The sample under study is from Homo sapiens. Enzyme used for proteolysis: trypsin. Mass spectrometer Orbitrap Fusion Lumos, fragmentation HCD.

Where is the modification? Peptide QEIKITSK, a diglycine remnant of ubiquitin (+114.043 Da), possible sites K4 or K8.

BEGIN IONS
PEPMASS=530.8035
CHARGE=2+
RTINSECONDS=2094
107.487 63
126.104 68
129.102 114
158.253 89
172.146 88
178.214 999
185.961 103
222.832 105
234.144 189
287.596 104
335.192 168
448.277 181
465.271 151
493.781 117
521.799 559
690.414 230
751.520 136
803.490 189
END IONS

The site turns out to be K4: QEIK(+114.04)ITSK. Modification at K4 explains y2 at 234.144, y3 at 335.192 and y4 at 448.277; modification at K8 does not.

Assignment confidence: 99%
Identified fragments:
| m/z | ion |
|---|---|
| 521.799 | p-H2O++ |
| 690.414 | y5 |
| 234.144 | y2 |
| 803.490 | y6 |
| 448.277 | y4 |
| 335.192 | y3 |
| 129.102 | y1-H2O |